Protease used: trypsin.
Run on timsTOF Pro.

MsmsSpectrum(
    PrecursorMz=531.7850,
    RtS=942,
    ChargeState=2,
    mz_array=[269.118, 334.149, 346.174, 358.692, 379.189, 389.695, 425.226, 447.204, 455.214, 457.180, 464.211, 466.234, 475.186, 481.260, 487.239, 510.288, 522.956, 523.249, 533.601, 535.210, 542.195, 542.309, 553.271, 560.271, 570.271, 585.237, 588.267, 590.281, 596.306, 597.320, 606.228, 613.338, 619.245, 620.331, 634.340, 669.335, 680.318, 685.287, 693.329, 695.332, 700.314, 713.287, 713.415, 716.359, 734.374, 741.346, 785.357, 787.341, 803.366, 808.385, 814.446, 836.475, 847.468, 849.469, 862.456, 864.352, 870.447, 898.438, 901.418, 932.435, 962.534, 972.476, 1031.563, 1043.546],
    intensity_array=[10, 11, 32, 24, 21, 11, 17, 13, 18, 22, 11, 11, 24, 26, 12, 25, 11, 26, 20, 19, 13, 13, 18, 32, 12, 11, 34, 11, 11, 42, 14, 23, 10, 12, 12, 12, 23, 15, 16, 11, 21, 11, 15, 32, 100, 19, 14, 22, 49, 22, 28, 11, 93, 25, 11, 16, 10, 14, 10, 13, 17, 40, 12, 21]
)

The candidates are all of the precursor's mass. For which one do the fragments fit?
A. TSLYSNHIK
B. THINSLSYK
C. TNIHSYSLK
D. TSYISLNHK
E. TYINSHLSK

(C)
Count of matched b and y ions: 2 for A, 5 for B, 8 for C, 1 for D and 1 for E.

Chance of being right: 99%
Labelled peaks: 358.692 = y6-H2O²⁺, 466.234 = b4, 481.260 = y8²⁺, 510.288 = y4, 553.271 = b5, 597.320 = y5, 716.359 = y6-H2O, 734.374 = y6, 785.357 = b7-H2O, 803.366 = b7, 847.468 = y7, 898.438 = b8-H2O